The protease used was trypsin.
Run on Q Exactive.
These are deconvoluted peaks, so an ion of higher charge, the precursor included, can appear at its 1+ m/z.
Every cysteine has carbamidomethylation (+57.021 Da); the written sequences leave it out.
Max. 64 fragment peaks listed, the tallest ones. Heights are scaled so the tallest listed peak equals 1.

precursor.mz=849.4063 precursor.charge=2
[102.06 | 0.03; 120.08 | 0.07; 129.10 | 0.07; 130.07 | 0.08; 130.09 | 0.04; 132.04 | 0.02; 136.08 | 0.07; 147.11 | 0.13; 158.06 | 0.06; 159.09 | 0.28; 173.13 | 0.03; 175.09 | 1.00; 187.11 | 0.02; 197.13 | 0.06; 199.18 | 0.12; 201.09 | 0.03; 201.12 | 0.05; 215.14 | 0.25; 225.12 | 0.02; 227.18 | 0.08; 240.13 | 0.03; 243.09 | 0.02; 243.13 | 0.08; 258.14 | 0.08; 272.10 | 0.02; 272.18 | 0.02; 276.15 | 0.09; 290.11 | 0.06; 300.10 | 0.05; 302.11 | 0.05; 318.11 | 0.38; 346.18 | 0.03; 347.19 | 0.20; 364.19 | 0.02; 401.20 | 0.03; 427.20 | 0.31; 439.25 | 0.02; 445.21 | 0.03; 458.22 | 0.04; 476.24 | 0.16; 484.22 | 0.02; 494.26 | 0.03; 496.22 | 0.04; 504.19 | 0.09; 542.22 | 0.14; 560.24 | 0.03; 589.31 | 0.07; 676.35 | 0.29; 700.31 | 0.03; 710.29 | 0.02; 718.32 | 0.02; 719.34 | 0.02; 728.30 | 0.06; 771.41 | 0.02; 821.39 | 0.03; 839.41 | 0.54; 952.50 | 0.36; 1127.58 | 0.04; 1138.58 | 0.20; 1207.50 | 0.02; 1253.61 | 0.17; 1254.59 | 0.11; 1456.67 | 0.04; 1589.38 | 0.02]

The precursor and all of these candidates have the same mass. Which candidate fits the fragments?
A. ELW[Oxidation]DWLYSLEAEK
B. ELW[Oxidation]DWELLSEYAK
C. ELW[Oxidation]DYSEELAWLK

Answer: A

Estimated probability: 0.90
Marked peaks: 147.11 = y1 | 276.15 = y2 | 347.19 = y3 | 476.24 = y4 | 589.31 = y5 | 676.35 = y6 | 839.41 = y7 | 952.50 = y8 | 1138.58 = y9 | 1253.61 = y10 | 243.13 = b2 | 445.21 = b3 | 560.24 = b4 | 129.10 = y1-H2O | 130.09 = y1-NH3 | 258.14 = y2-H2O | 458.22 = y4-H2O | 719.34 = y11-H2O^2+ | 225.12 = b2-H2O | 427.20 = b3-H2O | 542.22 = b4-H2O | 728.30 = b5-H2O | 102.06 = a1 | 215.14 = a2 | 173.13 = internal SL-CO | 201.09 = internal EA | 201.12 = internal SL | 290.11 = internal W[Oxidation]D-CO | 302.11 = internal DW | 318.11 = internal W[Oxidation]D | 401.20 = internal SLEA | 504.19 = internal W[Oxidation]DW | 136.08 = immonium Y | 159.09 = immonium W